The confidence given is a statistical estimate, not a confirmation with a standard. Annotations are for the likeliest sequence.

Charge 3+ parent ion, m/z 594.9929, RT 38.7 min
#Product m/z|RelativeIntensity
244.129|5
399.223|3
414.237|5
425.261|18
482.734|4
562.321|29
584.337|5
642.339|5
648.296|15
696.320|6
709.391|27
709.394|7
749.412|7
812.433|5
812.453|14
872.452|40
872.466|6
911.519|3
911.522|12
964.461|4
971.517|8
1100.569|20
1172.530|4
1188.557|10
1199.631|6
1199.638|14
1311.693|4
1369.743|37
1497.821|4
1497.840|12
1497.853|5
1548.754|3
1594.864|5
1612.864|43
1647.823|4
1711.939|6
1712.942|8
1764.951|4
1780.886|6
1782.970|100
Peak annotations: 425.26: y3 +HLR, 562.32: y4 +H, 709.39: y5 +F, 872.45: y6 +Y, 971.52: y7 +V, 1100.57: y8 +E, 1199.63: y9 +V, 1369.74: y11 +GL, 1497.84: y12 +K, 749.41: y12(2+), 1612.86: y13 +D, 1711.94: y14 +V, 414.24: b4, 584.34: b6 +GL, 812.45: b8 +VE, 911.52: b9 +V, 1594.86: y13-H2O, 1782.97: parent, 244.13: int DK, 399.22: int GLVE, 1712.94: y14 iso1
Leading candidate: AVDKGLVEVYFHHLR (99%)
Elemental formula: C83H127N23O21
Calculated monoisotopic mass: 1781.9577 Da
Mass error: -0.5 ppm
Matched intensity: 77%
Backbone bonds with an ion: 11 of 14
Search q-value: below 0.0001
Protein match: tRNA (guanine-N(1)-)-methyltransferase (trmD, A0A3M7L7M2)
Residues: 25-39
Precursor neutral mass: 1781.957 Da

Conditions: The sample analysed here came from Chryseobacterium nematophagum. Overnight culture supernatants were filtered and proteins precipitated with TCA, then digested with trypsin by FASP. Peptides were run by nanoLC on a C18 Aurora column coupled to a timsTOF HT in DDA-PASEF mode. The protease here was trypsin. Instrument: timsTOF HT.